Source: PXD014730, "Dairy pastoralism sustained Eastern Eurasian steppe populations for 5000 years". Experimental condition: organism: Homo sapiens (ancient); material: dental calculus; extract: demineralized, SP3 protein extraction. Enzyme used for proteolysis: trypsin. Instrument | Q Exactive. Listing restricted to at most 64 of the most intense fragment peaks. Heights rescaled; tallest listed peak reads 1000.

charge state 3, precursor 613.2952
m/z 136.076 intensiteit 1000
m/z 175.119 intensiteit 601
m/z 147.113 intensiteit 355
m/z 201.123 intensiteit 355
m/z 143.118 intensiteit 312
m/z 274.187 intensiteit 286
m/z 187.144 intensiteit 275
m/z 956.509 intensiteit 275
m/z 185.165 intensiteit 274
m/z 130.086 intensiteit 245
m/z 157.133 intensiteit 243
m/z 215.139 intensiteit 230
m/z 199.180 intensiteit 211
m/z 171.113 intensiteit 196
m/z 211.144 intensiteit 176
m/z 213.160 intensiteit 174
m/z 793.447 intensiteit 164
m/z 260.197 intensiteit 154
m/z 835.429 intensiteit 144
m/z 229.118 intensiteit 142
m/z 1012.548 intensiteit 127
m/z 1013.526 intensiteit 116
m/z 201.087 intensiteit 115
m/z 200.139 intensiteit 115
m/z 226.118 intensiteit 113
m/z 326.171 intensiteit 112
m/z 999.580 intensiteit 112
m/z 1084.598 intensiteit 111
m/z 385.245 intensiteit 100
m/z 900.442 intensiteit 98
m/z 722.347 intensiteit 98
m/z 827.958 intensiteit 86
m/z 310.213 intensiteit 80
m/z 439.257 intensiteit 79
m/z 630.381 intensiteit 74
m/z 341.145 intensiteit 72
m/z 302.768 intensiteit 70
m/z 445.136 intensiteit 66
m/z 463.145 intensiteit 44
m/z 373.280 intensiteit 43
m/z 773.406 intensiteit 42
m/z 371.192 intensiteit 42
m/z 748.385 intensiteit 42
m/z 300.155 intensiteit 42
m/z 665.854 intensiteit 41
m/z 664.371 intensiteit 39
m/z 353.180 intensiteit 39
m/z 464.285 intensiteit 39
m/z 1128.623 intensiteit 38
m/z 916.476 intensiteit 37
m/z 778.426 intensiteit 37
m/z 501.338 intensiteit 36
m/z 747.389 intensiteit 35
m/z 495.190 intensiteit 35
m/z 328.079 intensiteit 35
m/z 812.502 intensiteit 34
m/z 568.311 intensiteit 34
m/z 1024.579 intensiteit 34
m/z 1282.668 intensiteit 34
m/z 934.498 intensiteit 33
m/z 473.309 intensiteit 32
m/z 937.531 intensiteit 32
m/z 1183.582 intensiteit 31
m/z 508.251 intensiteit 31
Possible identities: {"DNDYM(ox)VKYYEQLIK": "99%"}
Chemical formula: C83H124N18O27S | Precursor mass error: +1.8 ppm | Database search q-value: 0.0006 | Observed mass: 1836.864 Da | Residues the ladder does not order: D1-D3, M5-V6
Peaks accounted for: y1 = 147.113, y2 = 260.197, y3 = 373.280, y3++ = 187.144, y4 = 501.338, y5 = 630.381, y6 = 793.447, y7 = 956.509, y8 = 1084.598, y10++ = 665.854, y11++ = 747.389, y1-NH3 = 130.086, b3-NH3 = 328.079, internal-EQL-H2O = 353.180, internal-EQL = 371.192, imm Y = 136.076